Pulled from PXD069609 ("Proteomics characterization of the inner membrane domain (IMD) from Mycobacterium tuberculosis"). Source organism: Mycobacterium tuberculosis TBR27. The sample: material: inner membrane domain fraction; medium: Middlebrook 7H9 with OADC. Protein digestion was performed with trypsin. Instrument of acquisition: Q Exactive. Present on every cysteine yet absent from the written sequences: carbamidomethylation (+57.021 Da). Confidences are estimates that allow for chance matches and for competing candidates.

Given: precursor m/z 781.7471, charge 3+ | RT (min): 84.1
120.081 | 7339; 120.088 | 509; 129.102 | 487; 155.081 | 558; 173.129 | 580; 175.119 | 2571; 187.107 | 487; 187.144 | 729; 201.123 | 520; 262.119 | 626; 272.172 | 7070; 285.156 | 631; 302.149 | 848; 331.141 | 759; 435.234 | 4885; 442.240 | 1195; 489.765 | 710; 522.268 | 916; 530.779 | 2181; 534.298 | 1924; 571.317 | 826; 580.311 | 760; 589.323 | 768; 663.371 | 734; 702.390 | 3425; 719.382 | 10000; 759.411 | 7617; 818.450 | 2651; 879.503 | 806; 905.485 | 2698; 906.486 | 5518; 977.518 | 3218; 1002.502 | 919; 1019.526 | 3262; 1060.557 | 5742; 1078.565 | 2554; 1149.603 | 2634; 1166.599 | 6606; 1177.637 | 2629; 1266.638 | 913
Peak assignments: 175.119 y1 +R; 272.172 y2 +P; 435.234 y3 +Y; 534.298 y4 +V; 719.382 y6 +GQ; 818.450 y7 +V; 905.485 y8 +S; 1019.526 y9 +N; 1166.599 y10 +F; 442.240 b4; 702.390 b6 +FL; 759.411 b7 +G; 906.486 b8 +F; 977.518 b9 +A; 1078.565 b10 +T; 1177.637 b11 +V; 1002.502 y9-NH3; 120.081 b2-NH3 2+; 1060.557 b10-H2O; 530.779 b10-H2O 2+; 580.311 b11-H2O 2+; 173.129 internal TV-CO; 187.107 internal SV; 201.123 internal TV; 262.119 internal FN; 285.156 internal VGQ
Call: RVADFLGFATVFNSVGQVYPR [confident]
PTMs: none; Formula: C109H163N29O29; Mass error: +1.0 ppm; Bonds covered: 15 of 20; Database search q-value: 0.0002; Residues the ladder does not order: R1-D4, F5-L6, G16-Q17